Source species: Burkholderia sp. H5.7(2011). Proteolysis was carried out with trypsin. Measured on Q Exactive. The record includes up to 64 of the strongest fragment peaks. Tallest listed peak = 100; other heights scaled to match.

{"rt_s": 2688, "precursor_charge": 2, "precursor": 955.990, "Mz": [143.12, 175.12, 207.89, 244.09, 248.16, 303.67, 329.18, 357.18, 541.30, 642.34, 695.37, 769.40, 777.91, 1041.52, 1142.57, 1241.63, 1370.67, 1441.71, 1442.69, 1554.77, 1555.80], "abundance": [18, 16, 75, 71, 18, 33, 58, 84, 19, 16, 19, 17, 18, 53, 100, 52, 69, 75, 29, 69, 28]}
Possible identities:
  DAGILAEVTGTTSFGKDTK [99%]
Formula: C82H135N21O31 | Share of listed intensity explained: 77% | Bonds covered: 9 of 18 | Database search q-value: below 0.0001 | Order taken from the database: D1-G3, G10-S13, F14-D17, T18-K19
Interpreted peaks:
y11 1142.57
b4 357.18
y14 1441.71
b3 244.09
y13 1370.67
y15 1554.77
a4 329.18
y10 1041.52
y12 1241.63
b6 541.30
y6 695.37
y2 248.16
y15^2 777.91
b8 769.40